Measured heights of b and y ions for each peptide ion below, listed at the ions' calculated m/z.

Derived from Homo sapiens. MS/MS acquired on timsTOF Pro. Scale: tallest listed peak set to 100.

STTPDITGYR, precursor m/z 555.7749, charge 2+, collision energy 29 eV
(290.135 19%) [b3]
(395.204 11%) [y3]
(496.251 10%) [y4]
(609.336 25%) [y5]
(724.362 21%) [y6]
(821.415 100%) [y7]
(922.463 17%) [y8]
(1023.511 1%) [y9]

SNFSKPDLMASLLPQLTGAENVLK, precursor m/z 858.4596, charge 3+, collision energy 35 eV
(260.197 50%) [y2]
(436.183 60%) [b4]
(473.308 39%) [y4]
(585.330 61%) [y11++]
(589.779 30%) [b11++]
(641.872 57%) [y12++]
(646.321 56%) [b12++]
(730.409 75%) [y7]
(751.390 68%) [b14++]
(776.357 13%) [b7]
(831.457 31%) [y8]
(889.441 35%) [b8]
(944.541 54%) [y9]
(1020.482 31%) [b9]
(1051.035 52%) [b20++]
(1072.600 40%) [y10]
(1091.519 31%) [b10]
(1169.652 100%) [y11]
(1178.551 13%) [b11]
(1291.635 33%) [b12]
(1404.719 33%) [b13]

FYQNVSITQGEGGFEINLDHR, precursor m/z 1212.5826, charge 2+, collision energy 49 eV
(312.178 100%) [y2]
(427.205 68%) [y3]
(553.241 58%) [b4]
(652.309 90%) [b5]
(654.332 100%) [y5]
(767.416 42%) [y6]
(896.458 8%) [y7]
(953.473 52%) [b8]
(1157.570 43%) [y10]
(1572.740 44%) [y14]

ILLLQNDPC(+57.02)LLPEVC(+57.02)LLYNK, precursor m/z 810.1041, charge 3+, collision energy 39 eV
(340.259 51%) [b3]
(537.303 35%) [y4]
(568.294 27%) [y9++]
(581.402 29%) [b5]
(624.836 100%) [y10++]
(650.387 13%) [y5]
(695.445 26%) [b6]
(761.394 34%) [y12++]
(809.920 41%) [y13++]
(810.418 47%) [y6]
(810.472 60%) [b7]
(907.525 48%) [b8]
(909.486 27%) [y7]
(924.455 41%) [y15++]
(1038.529 18%) [y8]
(1067.555 76%) [b9]
(1135.582 86%) [y9]
(1180.639 48%) [b10]
(1248.666 60%) [y10]
(1293.724 51%) [b11]

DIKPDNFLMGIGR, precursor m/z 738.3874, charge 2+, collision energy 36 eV
(454.266 100%) [b4]
(533.286 56%) [y5]
(907.482 88%) [y8]
(1022.509 32%) [y9]
(1119.562 76%) [y10]
(1247.656 62%) [y11]